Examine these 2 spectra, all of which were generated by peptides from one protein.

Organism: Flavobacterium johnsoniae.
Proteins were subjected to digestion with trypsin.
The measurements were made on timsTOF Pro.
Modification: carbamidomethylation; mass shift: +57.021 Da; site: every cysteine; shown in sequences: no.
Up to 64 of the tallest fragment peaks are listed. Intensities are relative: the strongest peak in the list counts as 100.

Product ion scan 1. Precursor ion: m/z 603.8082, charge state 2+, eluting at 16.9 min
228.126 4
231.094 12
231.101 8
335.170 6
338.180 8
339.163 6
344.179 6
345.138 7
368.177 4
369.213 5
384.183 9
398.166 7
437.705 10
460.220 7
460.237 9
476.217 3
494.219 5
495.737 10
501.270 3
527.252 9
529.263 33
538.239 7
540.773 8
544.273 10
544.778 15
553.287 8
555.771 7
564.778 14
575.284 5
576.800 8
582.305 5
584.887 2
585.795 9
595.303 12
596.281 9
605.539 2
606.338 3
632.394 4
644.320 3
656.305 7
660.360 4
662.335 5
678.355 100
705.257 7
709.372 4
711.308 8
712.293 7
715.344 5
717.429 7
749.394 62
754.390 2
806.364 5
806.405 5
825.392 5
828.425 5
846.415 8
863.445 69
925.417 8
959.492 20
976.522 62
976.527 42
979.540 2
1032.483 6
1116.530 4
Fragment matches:
- b2, 231.094
- y2, 338.180
- b3, 344.179
- NAPD internal, 398.166
- b5, 529.263
- y9-H2O 2+, 544.273
- y9-NH3 2+, 544.778
- y9 2+, 553.287
- precursor-NH3 2+, 595.303
- y5, 678.355
- y6, 749.394
- y7-NH3, 846.415
- y7, 863.445
- y8-NH3, 959.492
- y8, 976.522
- b9, 1032.483
Call: TELNAPDKYR
Certainty: firm

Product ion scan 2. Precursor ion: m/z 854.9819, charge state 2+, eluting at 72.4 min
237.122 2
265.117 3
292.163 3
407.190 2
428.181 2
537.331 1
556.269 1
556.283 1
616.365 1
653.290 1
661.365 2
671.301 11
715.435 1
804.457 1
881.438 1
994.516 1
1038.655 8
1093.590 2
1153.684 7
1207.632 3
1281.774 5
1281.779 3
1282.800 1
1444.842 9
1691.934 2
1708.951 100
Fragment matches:
- a2, 237.122
- b2, 265.117
- YKD internal, 407.190
- b3, 428.181
- b4, 556.283
- y5, 616.365
- b5-H2O, 653.290
- b5, 671.301
- y6, 715.435
- y13 2+, 804.457
- b7, 881.438
- b8, 994.516
- y9, 1038.655
- b9, 1093.590
- y10, 1153.684
- b10, 1207.632
- y11, 1281.779
- y12, 1444.842
- precursor, 1708.951
Call: TYYKDPLLVNLIEK
Certainty: firm

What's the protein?
Efflux transporter, outer membrane factor (OMF) lipoprotein, NodT family (SAMN05444388_104360, A0A1M5MYZ2).

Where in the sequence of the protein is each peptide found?
TELNAPDKYR (29-38), TYYKDPLLVNLIEK (54-67).

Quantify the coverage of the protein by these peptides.
Residue count: 24 covered of 469 total (5%).